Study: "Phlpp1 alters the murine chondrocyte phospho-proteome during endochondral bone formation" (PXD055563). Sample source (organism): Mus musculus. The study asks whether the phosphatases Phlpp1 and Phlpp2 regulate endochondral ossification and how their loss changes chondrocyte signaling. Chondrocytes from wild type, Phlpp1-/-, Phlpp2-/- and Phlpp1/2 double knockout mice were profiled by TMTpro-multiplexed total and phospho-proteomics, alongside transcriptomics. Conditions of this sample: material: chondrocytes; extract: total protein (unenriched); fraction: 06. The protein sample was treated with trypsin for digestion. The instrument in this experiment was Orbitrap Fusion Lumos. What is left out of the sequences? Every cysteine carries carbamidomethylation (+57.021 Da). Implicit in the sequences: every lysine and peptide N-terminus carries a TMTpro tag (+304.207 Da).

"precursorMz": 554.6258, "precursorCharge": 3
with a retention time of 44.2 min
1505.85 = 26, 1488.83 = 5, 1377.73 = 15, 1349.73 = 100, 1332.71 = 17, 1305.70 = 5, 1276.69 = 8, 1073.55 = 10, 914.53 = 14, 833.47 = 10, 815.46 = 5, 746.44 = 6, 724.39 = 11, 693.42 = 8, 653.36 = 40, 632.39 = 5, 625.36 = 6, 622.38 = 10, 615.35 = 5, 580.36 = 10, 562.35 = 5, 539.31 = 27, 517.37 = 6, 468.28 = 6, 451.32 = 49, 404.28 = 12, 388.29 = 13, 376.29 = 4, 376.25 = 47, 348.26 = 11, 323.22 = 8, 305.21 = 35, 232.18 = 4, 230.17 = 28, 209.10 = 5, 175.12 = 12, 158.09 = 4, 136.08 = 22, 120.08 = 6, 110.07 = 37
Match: AYNAEDNEK [near certain, 99%]
Monoisotopic mass: 1660.8554 Da
From protein: CXXC motif containing zinc binding protein (Czib, Q8BHG2)
Position in protein: 85-93
Measured neutral mass: 1660.856 Da
Residues the ladder does not order: E5-N7
Ion assignments: 136.08 is imm. Y; 305.21 is cleaved tag; 348.26 is a1; 376.25 is b1; 451.32 is y1; 539.31 is b2; 562.35 is y2-H2O; 580.36 is y2; 625.36 is a3; 653.36 is b3; 724.39 is b4